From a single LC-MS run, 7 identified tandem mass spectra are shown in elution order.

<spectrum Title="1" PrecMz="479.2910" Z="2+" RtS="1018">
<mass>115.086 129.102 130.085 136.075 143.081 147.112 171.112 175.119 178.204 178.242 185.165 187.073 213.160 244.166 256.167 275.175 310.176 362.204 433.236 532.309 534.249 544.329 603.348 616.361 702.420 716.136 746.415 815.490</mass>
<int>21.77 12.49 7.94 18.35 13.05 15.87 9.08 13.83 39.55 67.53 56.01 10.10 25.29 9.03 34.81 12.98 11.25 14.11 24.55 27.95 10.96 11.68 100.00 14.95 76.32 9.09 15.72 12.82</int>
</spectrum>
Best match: AAIVAVASGAK
How sure: almost certain
Intensity explained: 67%; Bond coverage: 8 of 10; Neutral mass: 956.567 Da; Order not shown by the fragments: G9-A10
Peak annotations: y1 at 147.112, y3 at 275.175, y4 at 362.204, y5 at 433.236, y6 at 532.309, y7 at 603.348, y8 at 702.420, y9 at 815.490, b2 at 143.081, b3 at 256.167, y1-H2O at 129.102, y1-NH3 at 130.085, a2 at 115.086, internal VA at 171.112, internal IV-CO at 185.165, internal IV at 213.160

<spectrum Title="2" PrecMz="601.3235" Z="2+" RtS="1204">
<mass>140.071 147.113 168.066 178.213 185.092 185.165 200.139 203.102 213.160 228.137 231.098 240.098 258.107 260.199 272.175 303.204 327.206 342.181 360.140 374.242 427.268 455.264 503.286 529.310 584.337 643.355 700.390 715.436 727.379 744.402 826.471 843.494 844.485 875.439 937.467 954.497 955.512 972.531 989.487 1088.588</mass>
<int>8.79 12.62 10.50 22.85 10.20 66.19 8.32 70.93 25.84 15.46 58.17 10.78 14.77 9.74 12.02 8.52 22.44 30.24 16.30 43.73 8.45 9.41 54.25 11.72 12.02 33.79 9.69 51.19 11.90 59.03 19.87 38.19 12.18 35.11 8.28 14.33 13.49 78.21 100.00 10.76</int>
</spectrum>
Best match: IVNMTNGVTPR
How sure: almost certain
Intensity explained: 36%; Bond coverage: 6 of 10; Neutral mass: 1200.632 Da; Order not shown by the fragments: I1-V2, G7-T9, P10-R11
Peak annotations: y2 at 272.175, y5 at 529.310, y6 at 643.355, y7 at 744.402, y8 at 875.439, y9 at 989.487, b2 at 213.160, b3 at 327.206, y4-NH3 at 455.264, y7-NH3 at 727.379, a2 at 185.165

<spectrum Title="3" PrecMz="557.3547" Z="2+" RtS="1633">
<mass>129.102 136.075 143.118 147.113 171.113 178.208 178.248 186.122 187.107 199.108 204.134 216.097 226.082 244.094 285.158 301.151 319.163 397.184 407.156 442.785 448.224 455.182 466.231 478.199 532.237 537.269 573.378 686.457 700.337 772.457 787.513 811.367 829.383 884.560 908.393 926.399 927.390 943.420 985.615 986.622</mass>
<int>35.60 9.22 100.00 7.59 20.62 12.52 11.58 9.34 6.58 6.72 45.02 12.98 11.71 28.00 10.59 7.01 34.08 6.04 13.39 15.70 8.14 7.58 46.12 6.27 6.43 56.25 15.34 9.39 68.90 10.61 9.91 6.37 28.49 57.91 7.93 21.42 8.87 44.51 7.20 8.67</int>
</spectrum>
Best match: KTPTIIALTR
How sure: highly likely
Intensity explained: 15%; Bond coverage: 5 of 9; Neutral mass: 1112.695 Da; Order not shown by the fragments: I6-R10
Peak annotations: y5 at 573.378, y6 at 686.457, y7 at 787.513, y8 at 884.560, y8++ at 442.785, y9 at 985.615, y9 iso1 at 986.622
Probable co-eluting peptide: GLNEYAFDGK, charge 2, m/z 557.27; its peaks: y1 at 147.113, b2 at 171.113, b3 at 285.158, y3 at 319.163, y4 at 466.231, y5 at 537.269, y6 at 700.337, y7 at 829.383, y8 at 943.420

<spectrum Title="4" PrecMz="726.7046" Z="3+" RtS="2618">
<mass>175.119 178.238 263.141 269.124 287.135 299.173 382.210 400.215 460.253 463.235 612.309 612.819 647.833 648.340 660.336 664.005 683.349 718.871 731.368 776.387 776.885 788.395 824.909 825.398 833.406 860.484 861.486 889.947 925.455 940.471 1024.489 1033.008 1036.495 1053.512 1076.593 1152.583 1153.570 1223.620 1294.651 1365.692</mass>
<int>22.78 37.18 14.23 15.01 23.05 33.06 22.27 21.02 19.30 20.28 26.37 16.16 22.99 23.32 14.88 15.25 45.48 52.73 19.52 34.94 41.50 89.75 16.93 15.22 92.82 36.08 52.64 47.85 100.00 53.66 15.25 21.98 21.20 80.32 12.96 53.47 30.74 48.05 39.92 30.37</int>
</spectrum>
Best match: IGQTLNDAAAAVQHGAAELGDR
How sure: almost certain
Intensity explained: 82%; Bond coverage: 17 of 21; Neutral mass: 2177.092 Da; Order not shown by the fragments: G2-Q3, A17-E18, L19-D21
Peak annotations: y1 at 175.119, y4 at 460.253, y6 at 660.336, y7 at 731.368, y8 at 788.395, y9 at 925.455, y9++ at 463.235, y10 at 1053.512, y11 at 1152.583, y12 at 1223.620, y12++ at 612.309, y13 at 1294.651, y13++ at 647.833, y14 at 1365.692, y14++ at 683.349, y15++ at 718.871, y16++ at 776.387, y17++ at 833.406, y18++ at 889.947, y19++ at 940.471, y21++ at 1033.008, b3 at 299.173, b4 at 400.215, y10-NH3 at 1036.495, y21-NH3++ at 1024.489, b4-H2O at 382.210, internal GQT-H2O at 269.124, internal GQT at 287.135, y13++ iso1 at 648.340, y16++ iso1 at 776.885

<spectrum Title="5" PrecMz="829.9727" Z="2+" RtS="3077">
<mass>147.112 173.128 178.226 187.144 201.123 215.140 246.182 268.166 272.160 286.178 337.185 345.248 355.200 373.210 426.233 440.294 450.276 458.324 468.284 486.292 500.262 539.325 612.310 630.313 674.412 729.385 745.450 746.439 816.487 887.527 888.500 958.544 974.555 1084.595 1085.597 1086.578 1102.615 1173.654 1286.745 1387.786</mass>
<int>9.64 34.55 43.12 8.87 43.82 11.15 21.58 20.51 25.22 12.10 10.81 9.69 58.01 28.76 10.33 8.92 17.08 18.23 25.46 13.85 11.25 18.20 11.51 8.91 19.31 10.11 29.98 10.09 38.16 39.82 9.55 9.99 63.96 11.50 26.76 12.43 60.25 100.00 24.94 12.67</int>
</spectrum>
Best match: SLATLAQSAAASELVVK
How sure: almost certain
Intensity explained: 80%; Bond coverage: 13 of 16; Neutral mass: 1657.931 Da; Order not shown by the fragments: S1-L2, S12-L14
Peak annotations: y1 at 147.112, y2 at 246.182, y3 at 345.248, y6 at 674.412, y7 at 745.450, y8 at 816.487, y9 at 887.527, y10 at 974.555, y11 at 1102.615, y12 at 1173.654, y13 at 1286.745, y14 at 1387.786, b2 at 201.123, b3 at 272.160, b4 at 373.210, b5 at 486.292, y11-H2O at 1084.595, y11-NH3 at 1085.597, b4-H2O at 355.200, b5-H2O at 468.284, b6-H2O at 539.325, a2 at 173.128, internal TL-CO at 187.144, internal TL at 215.140, internal LAT-H2O at 268.166, internal LAT at 286.178

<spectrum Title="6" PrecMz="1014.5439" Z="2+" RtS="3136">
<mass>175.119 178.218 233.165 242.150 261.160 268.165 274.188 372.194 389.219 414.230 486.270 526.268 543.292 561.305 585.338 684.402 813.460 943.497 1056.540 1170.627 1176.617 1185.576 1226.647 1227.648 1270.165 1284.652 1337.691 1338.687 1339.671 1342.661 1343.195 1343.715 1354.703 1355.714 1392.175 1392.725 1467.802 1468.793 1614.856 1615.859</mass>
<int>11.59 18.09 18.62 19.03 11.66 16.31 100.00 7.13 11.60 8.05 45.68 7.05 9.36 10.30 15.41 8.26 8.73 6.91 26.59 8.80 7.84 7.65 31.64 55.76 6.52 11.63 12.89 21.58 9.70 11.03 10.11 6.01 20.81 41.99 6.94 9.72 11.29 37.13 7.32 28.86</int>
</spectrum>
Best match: ATIQFIQGINEEVVPDVR
How sure: almost certain
Intensity explained: 57%; Bond coverage: 12 of 17; Neutral mass: 2027.073 Da; Order not shown by the fragments: A1-Q4, G8-I9, N10-E11
Peak annotations: y1 at 175.119, y2 at 274.188, y3 at 389.219, y4 at 486.270, y5 at 585.338, y6 at 684.402, y7 at 813.460, y9 at 1056.540, y11 at 1226.647, y12 at 1354.703, y13 at 1467.802, y14 at 1614.856, b4 at 414.230, b5 at 561.305, y3-NH3 at 372.194, y12-NH3 at 1337.691, b3-H2O at 268.165, b5-H2O at 543.292, internal FI-CO at 233.165, internal IQ at 242.150, internal FI at 261.160

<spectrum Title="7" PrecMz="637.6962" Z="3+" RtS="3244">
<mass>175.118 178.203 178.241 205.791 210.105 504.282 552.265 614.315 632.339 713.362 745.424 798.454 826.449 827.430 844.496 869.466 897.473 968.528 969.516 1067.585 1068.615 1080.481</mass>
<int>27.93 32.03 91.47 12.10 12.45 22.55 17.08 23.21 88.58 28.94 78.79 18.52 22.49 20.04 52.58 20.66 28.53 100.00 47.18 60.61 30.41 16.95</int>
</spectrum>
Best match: VYVDHVLAAVVLQETVR
How sure: almost certain
Intensity explained: 68%; Bond coverage: 9 of 16; Neutral mass: 1910.067 Da; Order not shown by the fragments: V1-V6, E14-V16
Peak annotations: y1 at 175.118, y4 at 504.282, y5 at 632.339, y6 at 745.424, y7 at 844.496, b6 at 713.362, b7 at 826.449, b8 at 897.473, b9 at 968.528, b10 at 1067.585, y5-H2O at 614.315, y10-NH3 at 1068.615, a7 at 798.454

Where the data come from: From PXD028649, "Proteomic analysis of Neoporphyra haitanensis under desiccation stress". Derived from Pyropia haitanensis. Sample conditions: material: thalli; treatment: hydrated (control). The protease here was trypsin. Recorded with HCD fragmentation (instrument: Orbitrap Fusion Lumos).